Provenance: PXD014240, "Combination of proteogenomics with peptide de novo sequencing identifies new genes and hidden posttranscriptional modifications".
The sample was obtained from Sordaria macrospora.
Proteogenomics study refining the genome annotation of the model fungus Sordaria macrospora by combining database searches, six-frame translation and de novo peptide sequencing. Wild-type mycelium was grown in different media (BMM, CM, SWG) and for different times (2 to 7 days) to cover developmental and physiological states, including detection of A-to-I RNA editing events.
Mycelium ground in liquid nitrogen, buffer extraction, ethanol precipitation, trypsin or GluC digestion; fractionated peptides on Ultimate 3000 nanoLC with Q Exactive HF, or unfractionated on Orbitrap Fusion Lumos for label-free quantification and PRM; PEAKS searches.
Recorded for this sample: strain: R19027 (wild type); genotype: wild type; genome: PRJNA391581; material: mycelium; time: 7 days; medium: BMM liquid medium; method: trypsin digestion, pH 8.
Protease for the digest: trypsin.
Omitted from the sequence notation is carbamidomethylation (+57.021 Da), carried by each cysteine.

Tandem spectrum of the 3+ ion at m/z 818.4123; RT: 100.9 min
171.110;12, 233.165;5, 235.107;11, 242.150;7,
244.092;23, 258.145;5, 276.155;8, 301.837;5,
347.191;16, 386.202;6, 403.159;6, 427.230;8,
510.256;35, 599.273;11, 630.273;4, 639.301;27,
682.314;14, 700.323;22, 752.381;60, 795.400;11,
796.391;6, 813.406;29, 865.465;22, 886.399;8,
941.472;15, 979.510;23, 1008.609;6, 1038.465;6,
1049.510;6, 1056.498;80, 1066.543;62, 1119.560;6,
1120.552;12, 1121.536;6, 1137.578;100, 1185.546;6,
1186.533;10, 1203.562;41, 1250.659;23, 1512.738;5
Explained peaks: 276.155: y2; 347.191: y3; 510.256: y4; 639.301: y5; 752.381: y6; 865.465: y7; 979.510: y8; 1066.543: y9; 1137.578: y10; 1250.659: y11; 1512.738: y13; 171.110: b2; 242.150: b3; 427.230: b5; 599.273: b7; 700.323: b8; 813.406: b9; 941.472: b10; 1056.498: b11; 1203.562: b12; 258.145: y2-H2O; 1049.510: y9-NH3; 1119.560: y10-H2O; 1120.552: y10-NH3; 682.314: b8-H2O; 795.400: b9-H2O; 796.391: b9-NH3; 1185.546: b12-H2O; 1186.533: b12-NH3; 235.107: YA internal; 244.092: QD internal; 386.202: IASN internal
Candidate: VAAGQGDTIQDFIASNILEYAEK
Est. probability: 99%
Chemical formula: C108H169N27O38
Monoisotopic mass: 2452.2122 Da
Share of listed intensity explained: 94%
Backbone bonds with an ion: 18 of 22
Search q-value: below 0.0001
Source protein: Phospholipid:diacylglycerol acyltransferase (SMACR_08306, A0A8S8ZL69)
Residues the ladder does not order: V1-A2, G4-Q5, G6-D7, E22-K23